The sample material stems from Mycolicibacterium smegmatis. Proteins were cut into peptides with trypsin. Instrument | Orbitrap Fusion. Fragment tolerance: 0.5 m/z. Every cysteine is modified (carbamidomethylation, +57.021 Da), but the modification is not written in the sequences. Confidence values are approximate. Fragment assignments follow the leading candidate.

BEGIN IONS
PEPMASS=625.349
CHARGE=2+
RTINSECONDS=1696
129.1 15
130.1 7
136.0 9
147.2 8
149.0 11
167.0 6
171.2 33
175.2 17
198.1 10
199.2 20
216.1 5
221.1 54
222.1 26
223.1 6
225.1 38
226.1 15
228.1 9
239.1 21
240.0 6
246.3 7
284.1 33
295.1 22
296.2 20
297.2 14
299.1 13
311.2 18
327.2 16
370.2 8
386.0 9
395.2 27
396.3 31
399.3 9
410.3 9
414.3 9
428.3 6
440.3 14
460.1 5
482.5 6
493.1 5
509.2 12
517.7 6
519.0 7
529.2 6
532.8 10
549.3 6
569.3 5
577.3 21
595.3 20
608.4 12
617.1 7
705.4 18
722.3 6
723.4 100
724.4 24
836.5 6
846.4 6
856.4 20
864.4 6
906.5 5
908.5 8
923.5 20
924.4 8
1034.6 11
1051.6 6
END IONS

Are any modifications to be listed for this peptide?
The answer is no.

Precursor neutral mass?
1248.683 Da. Working: subtract the proton mass 1.00728 from the m/z, then multiply by 2.

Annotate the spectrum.
y1 +K (147.2) | y2 +H (284.1) | y3 +D (399.3) | y5 +GI (569.3) | y7 +PG (723.4) | y8 +I (836.5) | y9 +S (923.5) | y10 +Q (1051.6) | b2 +VV (199.2) | b3 +Q (327.2) | b4 +S (414.3) | y1-18 (129.1) | y7-18 (705.4) | y9-17 (906.5) | b4-18 (396.3) | a2 (171.2) | y7 13C (724.4) | y9 13C (924.4)

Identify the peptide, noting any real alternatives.
VVQSIPGGIDHK, 99%

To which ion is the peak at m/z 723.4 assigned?
Peak at m/z 723.4, assigned y7: the last 7 residues (PGGIDHK), charge 1+.

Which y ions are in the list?
y1, y2, y3, y5, y7, y8, y9 and y10.